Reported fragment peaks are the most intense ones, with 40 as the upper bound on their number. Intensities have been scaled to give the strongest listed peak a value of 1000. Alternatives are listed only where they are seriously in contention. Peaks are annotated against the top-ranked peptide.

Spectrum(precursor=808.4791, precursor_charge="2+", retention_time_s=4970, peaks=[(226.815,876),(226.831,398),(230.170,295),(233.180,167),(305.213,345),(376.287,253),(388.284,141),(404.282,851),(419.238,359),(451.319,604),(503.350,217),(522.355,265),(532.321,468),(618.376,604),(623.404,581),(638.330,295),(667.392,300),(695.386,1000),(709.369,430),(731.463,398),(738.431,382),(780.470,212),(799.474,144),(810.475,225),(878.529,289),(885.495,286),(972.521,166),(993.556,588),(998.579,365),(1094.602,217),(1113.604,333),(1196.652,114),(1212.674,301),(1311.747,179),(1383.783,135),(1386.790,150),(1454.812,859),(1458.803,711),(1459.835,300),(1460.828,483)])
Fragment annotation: whole tag 305.213 | a1 376.287 | b1 404.282 | y1 451.319 | b2 503.350 | y2 522.355 | b3 618.376 | y3 623.404 | b4 731.463 | y4 738.431 | p-18^2+ 799.474 | b5 878.529 | y5 885.495 | b6 993.556 | y6 998.579 | b7 1094.602 | y7 1113.604 | y8 1212.674
First choice: (tmtpro)-VVDLFDTAK(tmtpro)
How sure: 0.99
Not ruled out: -
Modifications: a TMTpro tag on the N-terminus and a TMTpro tag on K9 | Chemical formula: C62[13C]14H124N12[15N]4O21 | Share of listed intensity explained: 46% | Backbone bonds with an ion: 8 of 8 | Protein match: Putative glycosyltransferase (capM1, Q6MPX6) | Position in protein: 389-397 | Organism: Bdellovibrio bacteriovorus

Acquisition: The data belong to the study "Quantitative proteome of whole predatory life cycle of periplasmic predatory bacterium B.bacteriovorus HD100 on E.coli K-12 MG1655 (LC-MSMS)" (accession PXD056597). The sample was sourced from Bdellovibrio bacteriovorus HD100. Sample details: strain: HD100 and K-12 MG1655; material: cell pellet; genotype: wild type; medium: Ca/HEPES buffer. Proteins were proteolysed with trypsin. These spectra were measured on Orbitrap Fusion Lumos.